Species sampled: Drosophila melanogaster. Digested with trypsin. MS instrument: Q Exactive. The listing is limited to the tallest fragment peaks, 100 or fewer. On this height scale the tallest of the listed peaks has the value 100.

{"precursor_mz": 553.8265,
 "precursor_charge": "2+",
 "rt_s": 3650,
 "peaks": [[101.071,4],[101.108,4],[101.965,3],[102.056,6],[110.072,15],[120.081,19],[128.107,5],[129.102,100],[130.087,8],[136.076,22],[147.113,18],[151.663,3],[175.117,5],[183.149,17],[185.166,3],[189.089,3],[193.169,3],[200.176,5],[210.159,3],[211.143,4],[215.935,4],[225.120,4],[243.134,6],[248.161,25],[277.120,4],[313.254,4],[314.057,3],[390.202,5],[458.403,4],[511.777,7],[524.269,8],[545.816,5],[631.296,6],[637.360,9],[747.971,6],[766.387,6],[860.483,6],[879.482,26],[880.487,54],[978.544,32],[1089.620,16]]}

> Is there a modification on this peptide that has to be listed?
No, none.

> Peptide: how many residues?
A total of 9 residues.

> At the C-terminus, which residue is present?
K = lysine.

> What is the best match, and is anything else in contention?
KVIELFETK
Match confidence: 99%

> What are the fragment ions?
a1 at 101.108; imm. E at 102.056; imm. F at 120.081; y1-H2O at 129.102; y1-NH3 at 130.087; y1 at 147.113; a2 at 200.176; b2-H2O at 210.159; b2-NH3 at 211.143; y2 at 248.161; a3 at 313.254; int ELF at 390.202; y4 at 524.269; y5 at 637.360; y6 at 766.387; y7 at 879.482; y8 at 978.544

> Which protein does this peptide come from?
Dynein axonemal heavy chain 2 (kl-2, Q5LJP0), residues 2086 to 2094; the same sequence is also encoded elsewhere (other genes: 1).

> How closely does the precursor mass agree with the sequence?
From the calculated m/z, 553.8264, an error of +0.1 ppm follows.